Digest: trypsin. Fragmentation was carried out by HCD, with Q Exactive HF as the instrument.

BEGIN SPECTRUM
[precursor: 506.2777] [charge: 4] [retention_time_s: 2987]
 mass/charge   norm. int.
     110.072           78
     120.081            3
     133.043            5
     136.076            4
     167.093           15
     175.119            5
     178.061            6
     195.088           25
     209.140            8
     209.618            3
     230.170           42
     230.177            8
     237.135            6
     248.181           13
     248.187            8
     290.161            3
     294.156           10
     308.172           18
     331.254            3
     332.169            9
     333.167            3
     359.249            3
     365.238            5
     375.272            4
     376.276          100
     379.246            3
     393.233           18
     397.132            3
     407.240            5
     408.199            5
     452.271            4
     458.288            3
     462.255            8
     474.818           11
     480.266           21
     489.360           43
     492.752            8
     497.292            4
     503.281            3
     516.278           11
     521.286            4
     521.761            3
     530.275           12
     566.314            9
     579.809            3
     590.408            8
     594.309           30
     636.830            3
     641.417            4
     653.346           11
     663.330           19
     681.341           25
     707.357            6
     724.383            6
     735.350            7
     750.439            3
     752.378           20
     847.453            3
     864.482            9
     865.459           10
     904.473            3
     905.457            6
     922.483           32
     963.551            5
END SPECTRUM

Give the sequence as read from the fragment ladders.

The 4+ precursor ion, m/z 506.2777, has neutral mass 2021.082 Da.

y ladder, read from the C-terminal end, beginning with water plus a proton (19.018):
y1 376.276: +357.258 = K(+229.16)
y2 489.360: +113.084 = L/I
y3 590.408: +101.048 = T
y4 750.439: +160.031 = C(+57.02)
y5 864.482: +114.043 = N
y6 963.551: +99.069 = V
MH+ exceeds the last y ion by 1058.54, corresponding to a gap that this step does not resolve

Stepping through the b ions from the N-terminus, beginning from a proton (1.007):
b1 393.233: +392.226 = Y with the terminal +229.16
b2 480.266: +87.033 = S
b3 594.309: +114.043 = N
b4 681.341: +87.032 = S
b5 752.378: +71.037 = A
b6 865.459: +113.081 = L/I
b7 922.483: +57.024 = G

The complement of y 963.551 lies 137.06 from b 922.483: H

Matched peptide: [TMT6plex]-YSNSALGHVNC[Carbamidomethyl]TIK[TMT6plex]. Calculated mass: 2021.077 Da. The masses do not tell L from I, so that choice is not read from the ladders.

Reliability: high
Peak annotations: 376.276: y1 | 489.360: y2 | 590.408: y3 | 750.439: y4 | 864.482: y5 | 963.551: y6 | 393.233: b1 | 480.266: b2 | 594.309: b3 | 681.341: b4 | 752.378: b5 | 865.459: b6 | 922.483: b7 | 530.275: b8^2 | 579.809: b9^2 | 636.830: b10^2 | 359.249: y1-NH3 | 462.255: b2-H2O | 663.330: b4-H2O | 735.350: b5-NH3 | 847.453: b6-H2O | 904.473: b7-H2O | 905.457: b7-NH3 | 521.761: b8-NH3^2 | 365.238: a1 | 452.271: a2 | 566.314: a3 | 653.346: a4 | 724.383: a5 | 167.093: int. GH-CO | 195.088: int. GH | 209.140: int. HV-CO | 237.135: int. HV | 294.156: int. GHV | 308.172: int. LGH | 407.240: int. LGHV | 408.199: int. GHVN | 110.072: imm H | 133.043: imm C(cam) | 136.076: imm Y | 230.170: intact tag